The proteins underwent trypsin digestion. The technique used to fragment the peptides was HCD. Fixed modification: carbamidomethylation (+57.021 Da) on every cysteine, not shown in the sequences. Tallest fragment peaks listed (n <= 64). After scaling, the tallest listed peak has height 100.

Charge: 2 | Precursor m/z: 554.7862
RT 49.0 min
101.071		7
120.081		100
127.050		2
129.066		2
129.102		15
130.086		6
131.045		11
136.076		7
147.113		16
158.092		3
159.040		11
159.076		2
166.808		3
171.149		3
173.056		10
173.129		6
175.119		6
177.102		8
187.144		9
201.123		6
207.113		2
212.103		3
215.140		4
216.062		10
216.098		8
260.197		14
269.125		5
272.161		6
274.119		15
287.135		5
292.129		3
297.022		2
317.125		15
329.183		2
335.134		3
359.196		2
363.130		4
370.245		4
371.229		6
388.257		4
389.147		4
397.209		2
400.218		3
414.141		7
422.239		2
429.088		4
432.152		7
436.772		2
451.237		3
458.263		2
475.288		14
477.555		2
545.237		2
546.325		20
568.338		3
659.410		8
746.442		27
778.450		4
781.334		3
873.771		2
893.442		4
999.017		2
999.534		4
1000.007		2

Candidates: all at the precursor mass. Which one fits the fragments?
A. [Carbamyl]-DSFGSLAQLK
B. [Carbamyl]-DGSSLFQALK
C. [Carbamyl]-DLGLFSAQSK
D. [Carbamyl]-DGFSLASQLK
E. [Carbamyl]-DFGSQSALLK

Candidate D. Count of matched b and y ions: 5 for A, 4 for B, 2 for C, 10 for D and 6 for E.

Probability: 99%
Matched peaks: 101.071 [immonium Q], 120.081 [immonium F], 129.102 [y_1-H2O+], 130.086 [y_1-NH3+], 131.045 [a_1+], 147.113 [y_1+], 159.040 [b_1+], 159.076 [AS internal], 173.129 [SL-CO internal], 201.123 [SL internal], 216.062 [b_2+], 216.098 [SQ internal], 260.197 [y_2+], 269.125 [ASQ-H2O internal], 272.161 [SLA internal], 274.119 [GFS-H2O internal], 287.135 [ASQ internal], 292.129 [GFS internal], 329.183 [SQL internal], 335.134 [a_3+], 359.196 [SLAS internal], 363.130 [b_3+], 370.245 [y_3-H2O+], 371.229 [y_3-NH3+], 388.257 [y_3+], 400.218 [LASQ internal], 432.152 [b_4-H2O+], 458.263 [y_4-NH3+], 475.288 [y_4+], 545.237 [b_5-H2O+], 546.325 [y_5+], 659.410 [y_6+], 746.442 [y_7+]